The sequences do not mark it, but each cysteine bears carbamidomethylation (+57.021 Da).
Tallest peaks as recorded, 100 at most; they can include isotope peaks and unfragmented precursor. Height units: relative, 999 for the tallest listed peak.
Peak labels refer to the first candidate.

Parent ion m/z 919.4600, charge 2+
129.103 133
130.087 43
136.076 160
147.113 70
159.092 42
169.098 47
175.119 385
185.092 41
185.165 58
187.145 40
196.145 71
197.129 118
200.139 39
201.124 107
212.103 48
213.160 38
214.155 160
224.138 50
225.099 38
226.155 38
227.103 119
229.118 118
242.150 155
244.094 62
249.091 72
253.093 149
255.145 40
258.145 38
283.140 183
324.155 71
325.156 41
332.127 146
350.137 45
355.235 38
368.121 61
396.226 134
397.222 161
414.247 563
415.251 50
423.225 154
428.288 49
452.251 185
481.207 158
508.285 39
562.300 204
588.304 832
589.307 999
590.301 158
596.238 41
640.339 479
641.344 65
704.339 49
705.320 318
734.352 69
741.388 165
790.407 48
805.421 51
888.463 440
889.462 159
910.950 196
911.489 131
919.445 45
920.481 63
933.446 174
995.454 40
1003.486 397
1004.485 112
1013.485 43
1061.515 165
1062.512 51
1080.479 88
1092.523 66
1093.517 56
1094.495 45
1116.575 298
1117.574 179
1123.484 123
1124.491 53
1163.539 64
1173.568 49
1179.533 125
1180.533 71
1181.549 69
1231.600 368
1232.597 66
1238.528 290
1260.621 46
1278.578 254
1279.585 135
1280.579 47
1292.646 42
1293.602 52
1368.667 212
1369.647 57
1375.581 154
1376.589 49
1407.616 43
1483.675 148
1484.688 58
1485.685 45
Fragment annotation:
169.098,internal PA
175.119,y1
201.124,internal LD-CO
214.155,a2
224.138,b2-H2O
225.099,internal DH-CO
227.103,internal PE
229.118,internal LD
242.150,b2
253.093,internal DH
324.155,internal PEP
355.235,b3
368.121,internal DHD
397.222,y4-NH3
414.247,y4
415.251,y4 13C
452.251,b4-H2O
481.207,internal LDHD
589.307,b5-H2O
590.301,b5-NH3
640.339,y6
641.344,y6 13C
704.339,b6-H2O
705.320,b6-NH3
741.388,y7
888.463,y8
889.462,y8 13C
910.950,precursor-NH3(2+)
933.446,b8-NH3
1003.486,y9
1004.485,y9 13C
1116.575,y10
1117.574,y10 13C
1231.600,y11
1232.597,y11 13C
1368.667,y12
1483.675,y13
1484.688,y13 13C
1485.685,y13 13C2
Proposed peptide: QLLDHDLDFTPEPAAR (99%)
Elemental formula: C81H124N22O27 | Matched intensity: 57% | Bonds covered: 11 of 15 | From protein: Myeloperoxidase (MPO, P05164) | Location: 257-272 | Neutral mass: 1836.905 Da

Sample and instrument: This sample is of Homo sapiens origin. Sample details: material: colon mucosa biopsy (sigmoid); clinical group: ulcerative colitis (non-inflamed tissue); method: nanoLC C18, Q Exactive Plus, positive DDA, label-free. These are HCD spectra.